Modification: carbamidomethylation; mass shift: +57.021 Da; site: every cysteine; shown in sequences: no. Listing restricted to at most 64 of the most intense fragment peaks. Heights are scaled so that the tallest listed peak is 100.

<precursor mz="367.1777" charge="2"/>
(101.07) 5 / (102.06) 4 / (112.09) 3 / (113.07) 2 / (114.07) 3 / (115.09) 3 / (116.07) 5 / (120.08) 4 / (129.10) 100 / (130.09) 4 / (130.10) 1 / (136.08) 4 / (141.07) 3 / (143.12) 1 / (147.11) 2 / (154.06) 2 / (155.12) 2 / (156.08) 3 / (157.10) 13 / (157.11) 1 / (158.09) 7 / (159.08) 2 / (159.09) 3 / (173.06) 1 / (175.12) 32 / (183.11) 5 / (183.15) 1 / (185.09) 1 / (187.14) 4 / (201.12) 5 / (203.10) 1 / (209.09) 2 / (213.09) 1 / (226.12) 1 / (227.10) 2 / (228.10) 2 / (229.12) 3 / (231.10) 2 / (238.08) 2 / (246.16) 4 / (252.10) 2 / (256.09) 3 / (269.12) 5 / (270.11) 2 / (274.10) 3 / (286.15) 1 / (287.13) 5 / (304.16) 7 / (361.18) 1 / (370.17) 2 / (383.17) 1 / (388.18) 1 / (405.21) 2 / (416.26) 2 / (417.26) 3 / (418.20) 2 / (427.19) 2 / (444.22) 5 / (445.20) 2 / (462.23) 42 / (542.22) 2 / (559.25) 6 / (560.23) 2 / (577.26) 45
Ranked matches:
1) GTDVDAR (confidence 30%)
2) LSDDGAR (confidence 25%)
The fragments do not clearly separate these candidates.
Neutral mass: 732.341 Da
Marked peaks (best match): y1 = 175.12 | y2 = 246.16 | y3 = 361.18 | b2 = 159.08 | b3 = 274.10 | y1-H2O = 157.11 | y1-NH3 = 158.09 | b2-H2O = 141.07 | b3-H2O = 256.09 | Imm-R-NH3 = 112.09

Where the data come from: The specimen is from Rattus norvegicus. Conditions of this sample: method: nanoLC-MS/MS, data-dependent acquisition, label-free. The sample was digested using trypsin.